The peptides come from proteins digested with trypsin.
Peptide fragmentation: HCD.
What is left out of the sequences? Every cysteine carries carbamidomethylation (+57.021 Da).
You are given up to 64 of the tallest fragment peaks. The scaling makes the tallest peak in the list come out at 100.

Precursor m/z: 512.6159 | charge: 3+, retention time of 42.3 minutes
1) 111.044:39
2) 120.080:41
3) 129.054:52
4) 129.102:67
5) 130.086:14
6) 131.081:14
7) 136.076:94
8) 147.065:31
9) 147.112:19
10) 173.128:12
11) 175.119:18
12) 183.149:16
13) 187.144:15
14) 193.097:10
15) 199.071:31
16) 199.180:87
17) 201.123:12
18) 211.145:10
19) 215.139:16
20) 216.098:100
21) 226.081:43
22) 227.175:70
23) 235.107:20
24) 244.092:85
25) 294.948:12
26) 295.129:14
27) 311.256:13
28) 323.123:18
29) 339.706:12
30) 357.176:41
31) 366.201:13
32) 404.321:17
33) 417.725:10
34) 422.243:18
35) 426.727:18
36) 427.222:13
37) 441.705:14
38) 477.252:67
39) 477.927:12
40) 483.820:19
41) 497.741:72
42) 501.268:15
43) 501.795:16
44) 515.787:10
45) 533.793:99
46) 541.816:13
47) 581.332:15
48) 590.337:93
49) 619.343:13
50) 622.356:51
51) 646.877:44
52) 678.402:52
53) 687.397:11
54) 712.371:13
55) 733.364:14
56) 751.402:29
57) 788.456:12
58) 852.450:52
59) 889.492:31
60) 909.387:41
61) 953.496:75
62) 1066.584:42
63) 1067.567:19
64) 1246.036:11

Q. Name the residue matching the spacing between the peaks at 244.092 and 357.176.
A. The match is leucine or isoleucine (L/I): gap 113.084, residue mass 113.084.

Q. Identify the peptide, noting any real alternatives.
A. NELILTTESIM[+15.9949]KK
How sure: very strong, 99%
Runners-up: none close

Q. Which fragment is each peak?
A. {"y1": 147.112, "y3": 422.243, "y5": 622.356, "y6": 751.402, "y7": 852.450, "y7^2+": 426.727, "y8": 953.496, "y8^2+": 477.252, "y9": 1066.584, "y9^2+": 533.793, "y10^2+": 590.337, "y11^2+": 646.877, "b2": 244.092, "b3": 357.176, "y1-H2O": 129.102, "y1-NH3": 130.086, "y7-H2O^2+": 417.725, "y8-CH4SO": 889.492, "y9-CH4SO^2+": 501.795, "y10-H2O^2+": 581.332, "b2-H2O": 226.081, "a2": 216.098, "internal SI-CO": 173.128, "internal LT-CO": 187.144, "internal LI-CO": 199.180, "internal SI": 201.123, "internal LT": 215.139, "internal LI": 227.175}